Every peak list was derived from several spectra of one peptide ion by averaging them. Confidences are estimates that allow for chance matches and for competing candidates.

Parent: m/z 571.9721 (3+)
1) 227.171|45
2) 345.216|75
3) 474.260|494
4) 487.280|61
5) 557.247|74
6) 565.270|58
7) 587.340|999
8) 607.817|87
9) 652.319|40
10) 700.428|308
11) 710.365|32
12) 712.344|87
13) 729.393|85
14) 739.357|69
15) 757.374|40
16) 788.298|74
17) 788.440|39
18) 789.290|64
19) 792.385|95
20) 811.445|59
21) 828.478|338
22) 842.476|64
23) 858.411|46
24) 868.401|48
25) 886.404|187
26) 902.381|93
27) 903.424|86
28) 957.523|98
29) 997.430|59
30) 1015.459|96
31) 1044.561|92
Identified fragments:
227.17  b2
345.22  y3
474.26  y4
587.34  y5
652.32  b6-H2O
700.43  y6
739.36  b7-H2O
757.37  b7
792.39  y14-NH3^2
811.45  y7-NH3
828.48  y7
858.41  a8
868.40  b8-H2O
886.40  b8
957.52  y8
997.43  b9-NH3
1044.56  y9
Peptide call: LIGEEQSEQILEAVR (99%)
PTMs: none; Monoisotopic mass: 1712.8945 Da; Backbone bonds with an ion: 8 of 14; Residues whose order the peaks leave open: G3-Q6, A13-R15

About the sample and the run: The biological material was derived from Zea mays. These are CID spectra.